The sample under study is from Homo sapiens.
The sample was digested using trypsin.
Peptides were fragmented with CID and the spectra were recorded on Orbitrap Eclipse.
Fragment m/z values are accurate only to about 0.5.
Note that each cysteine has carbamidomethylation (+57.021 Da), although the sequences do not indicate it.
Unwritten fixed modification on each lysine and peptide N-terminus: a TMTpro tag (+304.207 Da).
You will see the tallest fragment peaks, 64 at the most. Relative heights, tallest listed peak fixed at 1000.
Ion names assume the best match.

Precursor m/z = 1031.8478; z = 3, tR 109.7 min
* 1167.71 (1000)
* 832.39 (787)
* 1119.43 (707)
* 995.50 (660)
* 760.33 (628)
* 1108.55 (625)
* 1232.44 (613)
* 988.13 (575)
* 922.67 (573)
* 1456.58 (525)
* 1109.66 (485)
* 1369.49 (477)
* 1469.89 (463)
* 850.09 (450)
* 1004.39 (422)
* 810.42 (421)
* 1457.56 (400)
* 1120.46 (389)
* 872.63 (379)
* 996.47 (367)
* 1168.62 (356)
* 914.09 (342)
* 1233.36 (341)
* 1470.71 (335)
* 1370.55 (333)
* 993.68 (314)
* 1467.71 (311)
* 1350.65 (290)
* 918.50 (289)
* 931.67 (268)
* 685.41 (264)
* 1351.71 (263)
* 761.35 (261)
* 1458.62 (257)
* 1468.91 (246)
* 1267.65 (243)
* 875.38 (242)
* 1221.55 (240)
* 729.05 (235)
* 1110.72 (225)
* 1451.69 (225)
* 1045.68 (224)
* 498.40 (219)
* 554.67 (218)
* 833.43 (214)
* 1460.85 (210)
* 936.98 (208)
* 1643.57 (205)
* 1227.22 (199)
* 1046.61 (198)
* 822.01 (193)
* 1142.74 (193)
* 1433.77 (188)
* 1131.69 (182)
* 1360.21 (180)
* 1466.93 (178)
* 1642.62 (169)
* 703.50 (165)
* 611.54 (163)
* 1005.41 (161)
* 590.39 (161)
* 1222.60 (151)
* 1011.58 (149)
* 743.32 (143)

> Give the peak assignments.
498.40 → b6²⁺
590.39 → b3
685.41 → y11²⁺ or b4-H2O
703.50 → b4
729.05 → y12²⁺
743.32 → y6-NH3
760.33 → y6
761.35 → y6 iso1
810.42 → b11-H2O²⁺
822.01 → y13²⁺
832.39 → b5
833.43 → b5 iso1
872.63 → y14²⁺
875.38 → y7
931.67 → b13²⁺
936.98 → y15²⁺
988.13 → b14²⁺
993.68 → y16²⁺
995.50 → b6
996.47 → b6 iso1
1004.39 → y8
1005.41 → y8 iso1
1045.68 → b15²⁺
1108.55 → b7
1109.66 → b7 iso1
1119.43 → y9
1120.46 → y9 iso1
1131.69 → y18²⁺
1167.71 → b17²⁺
1221.55 → b8
1222.60 → b8 iso1
1232.44 → y10
1233.36 → y10 iso1
1350.65 → b9
1351.71 → b9 iso1
1360.21 → b20²⁺
1369.49 → y11
1370.55 → y11 iso1
1433.77 → b10-H2O
1451.69 → b10
1456.58 → y12
1457.56 → y12 iso1
1642.62 → y13
1643.57 → y13 iso1

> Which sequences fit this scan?
* GVELEYILETWSHLDEDQQELSR [secure, 99%]

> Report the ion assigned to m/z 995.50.
For m/z 995.50, the assignment is b6: the first 6 residues (GVELEY), charge 1+.